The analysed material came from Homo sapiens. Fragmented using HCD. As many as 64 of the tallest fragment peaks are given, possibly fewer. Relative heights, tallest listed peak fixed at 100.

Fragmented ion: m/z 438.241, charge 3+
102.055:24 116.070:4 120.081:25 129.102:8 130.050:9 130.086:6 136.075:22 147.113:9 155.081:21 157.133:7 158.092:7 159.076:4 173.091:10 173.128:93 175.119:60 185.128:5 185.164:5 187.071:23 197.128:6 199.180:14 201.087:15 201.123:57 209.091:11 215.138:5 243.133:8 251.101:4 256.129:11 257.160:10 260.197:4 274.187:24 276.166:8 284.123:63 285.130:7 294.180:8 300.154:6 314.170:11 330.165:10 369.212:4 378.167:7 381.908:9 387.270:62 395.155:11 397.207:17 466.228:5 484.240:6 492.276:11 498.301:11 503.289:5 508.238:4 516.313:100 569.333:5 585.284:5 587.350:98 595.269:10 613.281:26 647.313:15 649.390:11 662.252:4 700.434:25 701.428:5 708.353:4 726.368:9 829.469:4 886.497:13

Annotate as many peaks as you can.
175.119 -> y1 | 274.187 -> y2 | 387.270 -> y3 | 516.313 -> y4 | 587.350 -> y5 | 294.180 -> y5++ | 700.434 -> y6 | 829.469 -> y7 | 886.497 -> y8 | 492.276 -> y9++ | 201.123 -> b2 | 330.165 -> b3 | 484.240 -> b5 | 613.281 -> b6 | 726.368 -> b7 | 158.092 -> y1-NH3 | 257.160 -> y2-NH3 | 498.301 -> y4-H2O | 569.333 -> y5-H2O | 466.228 -> b5-H2O | 595.269 -> b6-H2O | 708.353 -> b7-H2O | 173.128 -> a2 | 585.284 -> a6 | 155.081 -> internal PG | 157.133 -> internal LA-CO | 159.076 -> internal GE-CO | 173.091 -> internal AE-CO | 185.128 -> internal LA | 187.071 -> internal GE | 201.087 -> internal AE | 215.138 -> internal LE-CO | 243.133 -> internal LE | 284.123 -> internal EPG | 300.154 -> internal GEL | 314.170 -> internal ELA | 397.207 -> internal LEPG | 102.055 -> immonium E

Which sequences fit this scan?
SLEPGELAELVR [firm, 99%]

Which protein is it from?
N-acetylneuraminate-9-phosphate synthase (NANS, Q9NR45), residues 253 to 264.

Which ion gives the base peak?
What appears at m/z 516.313 is y4, namely the last 4 residues (ELVR), charge 1+.

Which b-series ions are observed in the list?
b2, b3, b5, b6 and b7.